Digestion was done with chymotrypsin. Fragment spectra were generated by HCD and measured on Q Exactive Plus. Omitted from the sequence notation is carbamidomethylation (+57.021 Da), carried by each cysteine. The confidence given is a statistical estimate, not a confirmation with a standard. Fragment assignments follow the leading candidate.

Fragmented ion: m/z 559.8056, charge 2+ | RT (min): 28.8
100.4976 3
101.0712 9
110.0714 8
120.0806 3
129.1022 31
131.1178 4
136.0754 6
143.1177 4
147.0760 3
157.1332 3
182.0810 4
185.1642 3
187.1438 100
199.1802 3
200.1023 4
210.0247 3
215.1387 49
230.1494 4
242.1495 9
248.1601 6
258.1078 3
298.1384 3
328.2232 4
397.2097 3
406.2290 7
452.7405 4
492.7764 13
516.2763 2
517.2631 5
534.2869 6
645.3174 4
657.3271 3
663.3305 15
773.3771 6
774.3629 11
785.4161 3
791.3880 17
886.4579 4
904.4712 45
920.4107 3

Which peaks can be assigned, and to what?
y2 +KT	248.1601
y4 +GT	406.2290
y5 +Q	534.2869
y6 +E	663.3305
y7 +Q	791.3880
y8 +L	904.4712
y8++	452.7405
b2 +TL	215.1387
b3 +L	328.2232
y2-H2O	230.1494
y5-H2O	516.2763
y5-NH3	517.2631
y6-H2O	645.3174
y7-H2O	773.3771
y7-NH3	774.3629
y8-H2O	886.4579
a2	187.1438
int LQ	242.1495
int QE	258.1078
Imm-Q	101.0712

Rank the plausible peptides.
TLLQEQGTKT
Confidence: 99%
Other possibilities: none found